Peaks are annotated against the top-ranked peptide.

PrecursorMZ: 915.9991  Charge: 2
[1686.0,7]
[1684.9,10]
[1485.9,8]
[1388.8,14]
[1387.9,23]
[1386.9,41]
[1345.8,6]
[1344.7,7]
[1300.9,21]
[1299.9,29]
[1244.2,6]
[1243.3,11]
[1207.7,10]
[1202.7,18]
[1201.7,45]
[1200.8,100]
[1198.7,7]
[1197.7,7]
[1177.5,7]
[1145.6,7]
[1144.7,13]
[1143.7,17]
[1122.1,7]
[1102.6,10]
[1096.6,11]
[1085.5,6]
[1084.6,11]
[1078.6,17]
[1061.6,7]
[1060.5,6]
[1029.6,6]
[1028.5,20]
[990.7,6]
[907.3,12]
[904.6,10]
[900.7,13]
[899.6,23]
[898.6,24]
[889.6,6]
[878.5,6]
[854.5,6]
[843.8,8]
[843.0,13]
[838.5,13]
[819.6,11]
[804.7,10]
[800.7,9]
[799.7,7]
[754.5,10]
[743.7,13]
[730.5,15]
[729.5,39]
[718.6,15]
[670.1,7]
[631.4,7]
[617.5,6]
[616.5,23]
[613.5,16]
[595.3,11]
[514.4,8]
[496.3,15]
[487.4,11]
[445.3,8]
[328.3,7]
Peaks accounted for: 1200.8: y11 | 1201.7: y11 isotope | 1386.9: y13 | 729.5: y6 | 1299.9: y12 | 616.5: y5 | 1387.9: y13 isotope | 1300.9: y12 isotope | 1028.5: y9 | 1143.7: y10 | 613.5: b6-H2O | 730.5: y6 isotope | 1144.7: y10 isotope | 743.7: y14^2+ | 907.3: prec-H2O^2+ | 487.4: y4 | 1084.6: b11-H2O | 904.6: a9 | 1102.6: b11 | 1684.9: b16 | 514.4: b5-H2O | 445.3: b4 | 1485.9: y14 | 1198.7: b12-NH3 | 1344.7: b13 | 328.3: b3-H2O | 1197.7: b12-H2O | 631.4: b6 | 1686.0: b16 isotope | 617.5: y5 isotope | 1029.6: y9 isotope | 1345.8: b13 isotope | 1085.5: b11-H2O isotope
Suggested sequence: MTIVSVGDEGIIEQIVK
Confidence in the match: almost certain
Lower-ranked matches: none
PTMs: none; Molecular formula: C80H139N19O27S; Precursor error: +1.5 ppm; Share of listed intensity explained: 63%; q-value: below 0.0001; Residues whose order the peaks leave open: M1-I3, E9-I11, Q14-V16

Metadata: Species in the dataset: Bathymodiolus thermophilus and Bathymodiolus azoricus. Experimental condition: material: gill tissue. Proteolysis: trypsin. Fragments were measured at unit resolution, so match them within 0.5 m/z.